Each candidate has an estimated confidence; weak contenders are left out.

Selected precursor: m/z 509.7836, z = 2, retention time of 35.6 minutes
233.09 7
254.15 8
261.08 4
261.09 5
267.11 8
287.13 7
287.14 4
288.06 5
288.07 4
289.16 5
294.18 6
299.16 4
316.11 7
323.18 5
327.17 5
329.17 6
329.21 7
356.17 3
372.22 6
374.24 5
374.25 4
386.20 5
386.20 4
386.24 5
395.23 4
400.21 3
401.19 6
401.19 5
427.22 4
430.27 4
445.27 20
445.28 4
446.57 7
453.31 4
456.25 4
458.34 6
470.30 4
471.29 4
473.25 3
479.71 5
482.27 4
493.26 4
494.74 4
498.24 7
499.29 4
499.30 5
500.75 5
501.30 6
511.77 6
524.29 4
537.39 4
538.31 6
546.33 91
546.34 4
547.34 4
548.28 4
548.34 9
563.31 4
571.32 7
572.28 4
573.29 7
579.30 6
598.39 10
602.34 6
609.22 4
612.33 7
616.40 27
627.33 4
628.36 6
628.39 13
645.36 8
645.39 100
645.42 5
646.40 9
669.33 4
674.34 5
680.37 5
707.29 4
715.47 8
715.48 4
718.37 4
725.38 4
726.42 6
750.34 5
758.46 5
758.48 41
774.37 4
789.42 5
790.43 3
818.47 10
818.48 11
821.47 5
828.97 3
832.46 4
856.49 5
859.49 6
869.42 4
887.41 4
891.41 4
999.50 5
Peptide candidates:
#1 EMIVTANLK (0.99)
PTMs: none
Formula: C44H79N11O14S
Theoretical neutral mass: 1017.5529 Da
Intensity explained: 37%
Cleavages seen: 5 of 8
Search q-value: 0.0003
Species: Candidatus Lokiarchaeum
Residues whose order the peaks leave open: E1-M2, N7-K9
Fragment annotation: 233.09 a2, 261.09 b2, 356.17 b3-18, 374.24 y3, 386.20 int. VTAN, 445.27 y4, 473.25 b4, 546.33 y5, 627.33 b6-18, 628.36 y6-17, 645.39 y6, 758.48 y7

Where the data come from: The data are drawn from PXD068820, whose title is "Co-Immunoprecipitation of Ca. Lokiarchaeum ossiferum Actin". Sample organism: Candidatus Lokiarchaeum ossiferum. Experimental condition: material: formaldehyde-crosslinked cell lysate; treatment: anti-Lokiactin antibody pull-down; extract: immunoprecipitation, on-bead digest. Digestion: trypsin. MS used: timsTOF HT.